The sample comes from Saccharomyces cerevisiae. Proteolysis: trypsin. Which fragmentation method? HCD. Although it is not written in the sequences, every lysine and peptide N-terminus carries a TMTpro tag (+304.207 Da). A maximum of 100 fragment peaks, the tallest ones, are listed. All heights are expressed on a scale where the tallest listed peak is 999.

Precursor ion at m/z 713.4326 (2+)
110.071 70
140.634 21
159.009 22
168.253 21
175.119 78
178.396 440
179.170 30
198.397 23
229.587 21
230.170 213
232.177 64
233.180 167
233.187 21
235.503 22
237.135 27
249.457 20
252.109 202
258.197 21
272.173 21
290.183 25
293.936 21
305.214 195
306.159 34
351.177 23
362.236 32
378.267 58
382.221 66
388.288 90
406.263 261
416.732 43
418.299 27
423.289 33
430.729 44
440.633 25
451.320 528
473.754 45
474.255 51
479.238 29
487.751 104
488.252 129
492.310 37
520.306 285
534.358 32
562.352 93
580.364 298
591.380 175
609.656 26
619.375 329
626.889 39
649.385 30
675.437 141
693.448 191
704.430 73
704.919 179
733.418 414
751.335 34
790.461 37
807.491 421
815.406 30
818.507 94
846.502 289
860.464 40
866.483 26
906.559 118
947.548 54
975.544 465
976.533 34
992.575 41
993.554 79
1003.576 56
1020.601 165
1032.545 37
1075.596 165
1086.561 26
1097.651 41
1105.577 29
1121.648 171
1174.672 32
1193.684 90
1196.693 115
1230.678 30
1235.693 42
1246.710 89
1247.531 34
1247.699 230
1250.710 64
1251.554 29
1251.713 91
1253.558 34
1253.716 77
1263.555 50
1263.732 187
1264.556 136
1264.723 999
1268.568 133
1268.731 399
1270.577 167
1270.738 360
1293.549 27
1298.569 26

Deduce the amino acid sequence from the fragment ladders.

For precursor m/z 713.4326 and charge 2+: neutral mass 1424.851 Da.

The y-ion series, read from the C-terminus, with a start of 19.018 (water plus a proton):
y1 451.320: +432.302 = K(+304.21)
y2 580.364: +129.044 = E
y3 693.448: +113.084 = L/I
y4 807.491: +114.043 = N
y5 906.559: +99.068 = V
y6 1020.601: +114.042 = N
Difference between MH+ and the last y ion: 405.26 = T with the terminal +304.21

b ladder, starting at 1.007 for a proton, read from the N-terminus:
b1 406.263: +405.256 = T with the terminal +304.21
b2 520.306: +114.043 = N
b3 619.375: +99.069 = V
b4 733.418: +114.043 = N
b5 846.502: +113.084 = L/I
b6 975.544: +129.042 = E
From the last b ion to the whole peptide (MH+ - H2O): 432.30 = K(+304.21)

The match is the peptide TNVNLEK. Its calculated mass is 1424.848 Da. The mass differences alone cannot distinguish L from I.

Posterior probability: 0.99
Peak labels: 451.320 -> y1+, 580.364 -> y2+, 693.448 -> y3+, 807.491 -> y4+, 906.559 -> y5+, 1020.601 -> y6+, 406.263 -> b1+, 520.306 -> b2+, 619.375 -> b3+, 733.418 -> b4+, 846.502 -> b5+, 975.544 -> b6+, 562.352 -> y2-H2O+, 675.437 -> y3-H2O+, 790.461 -> y4-NH3+, 1003.576 -> y6-NH3+, 378.267 -> a1+, 492.310 -> a2+, 591.380 -> a3+, 818.507 -> a5+, 947.548 -> a6+, 704.430 -> precursor-H2O++, 704.919 -> precursor-NH3++, 305.214 -> cleaved tag